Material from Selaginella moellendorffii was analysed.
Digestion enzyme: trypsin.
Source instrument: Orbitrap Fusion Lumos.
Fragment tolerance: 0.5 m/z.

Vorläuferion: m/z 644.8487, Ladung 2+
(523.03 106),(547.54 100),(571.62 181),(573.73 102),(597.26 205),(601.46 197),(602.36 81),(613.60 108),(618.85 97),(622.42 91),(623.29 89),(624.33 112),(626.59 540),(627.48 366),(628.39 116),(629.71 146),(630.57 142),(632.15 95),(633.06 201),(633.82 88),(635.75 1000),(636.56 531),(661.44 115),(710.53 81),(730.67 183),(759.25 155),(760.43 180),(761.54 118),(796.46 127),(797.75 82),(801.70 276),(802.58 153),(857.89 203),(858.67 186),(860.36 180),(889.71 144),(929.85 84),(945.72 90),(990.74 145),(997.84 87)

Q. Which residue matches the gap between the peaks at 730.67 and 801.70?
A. The gap amounts to 71.03; the matching residue is alanine (A) at residue mass 71.04.

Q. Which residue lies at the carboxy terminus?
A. Arginine [R].

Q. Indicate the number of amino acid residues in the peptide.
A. Number of residues: 11.

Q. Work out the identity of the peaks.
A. y9^2+ 523.03 | y10^2+ 571.62 | y5 601.46 | y5 iso1 602.36 | p-H2O^2+ 635.75 | y6 730.67 | y7 801.70 | y7 iso1 802.58 | y8 929.85

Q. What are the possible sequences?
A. FPDKAEELAIR
Estimated probability: 0.99
Other candidates: nothing close

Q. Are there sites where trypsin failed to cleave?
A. Total missed: 1 (after K4).

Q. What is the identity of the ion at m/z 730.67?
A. m/z 730.67 is due to y6, that is, the last 6 residues (EELAIR), charge 1+.